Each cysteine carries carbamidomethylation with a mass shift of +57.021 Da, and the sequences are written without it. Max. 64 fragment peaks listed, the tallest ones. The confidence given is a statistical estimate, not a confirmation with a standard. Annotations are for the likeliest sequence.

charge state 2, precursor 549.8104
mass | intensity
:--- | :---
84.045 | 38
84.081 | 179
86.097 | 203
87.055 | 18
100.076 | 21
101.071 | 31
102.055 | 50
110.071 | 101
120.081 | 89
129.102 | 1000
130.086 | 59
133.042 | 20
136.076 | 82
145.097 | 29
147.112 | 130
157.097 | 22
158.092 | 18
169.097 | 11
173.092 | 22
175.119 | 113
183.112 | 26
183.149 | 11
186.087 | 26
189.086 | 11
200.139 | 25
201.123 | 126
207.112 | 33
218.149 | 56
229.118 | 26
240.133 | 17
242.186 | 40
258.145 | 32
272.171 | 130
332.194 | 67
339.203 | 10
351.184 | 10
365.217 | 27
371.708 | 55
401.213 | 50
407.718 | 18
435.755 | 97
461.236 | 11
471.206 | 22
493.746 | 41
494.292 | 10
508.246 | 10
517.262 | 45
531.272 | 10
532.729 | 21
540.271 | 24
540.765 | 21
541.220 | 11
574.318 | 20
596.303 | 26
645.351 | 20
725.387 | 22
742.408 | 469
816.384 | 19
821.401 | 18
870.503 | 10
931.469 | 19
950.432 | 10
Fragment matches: {"147.11": "y(1)", "218.15": "y(2)", "332.19": "y(3)", "461.24": "y(4)", "574.32": "y(5)", "645.35": "y(6)", "742.41": "y(7)", "371.71": "y(7)++", "870.50": "y(8)", "435.76": "y(8)++", "229.12": "b(2)", "129.10": "y(1)-H2O", "130.09": "y(1)-NH3", "200.14": "y(2)-H2O", "725.39": "y(7)-NH3", "339.20": "b(3)-H2O", "201.12": "a(2)", "596.30": "int(PALENA)", "84.05": "immonium E-H2O", "84.08": "immonium K-NH3", "86.10": "immonium L/I", "87.06": "immonium N", "102.06": "immonium E"}
Peptide: DLKPALENAK (near certain)
Modified residues: none
Molecular formula: C48H83N13O16
Error: -1.7 ppm
Intensity explained: 68%
Bonds covered: 8 of 9
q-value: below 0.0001
From protein: Laminin subunit alpha (A0A7M7Q8R6)
Protein positions: 2522-2531
Taxon: Nasonia vitripennis
Neutral mass: 1097.606 Da
Residues the ladder does not order: D1-L2

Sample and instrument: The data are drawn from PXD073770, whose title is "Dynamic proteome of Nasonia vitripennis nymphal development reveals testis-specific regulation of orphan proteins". The sample comes from Nasonia vitripennis. Proteins were cut into peptides with trypsin. Data were collected on Q Exactive HF.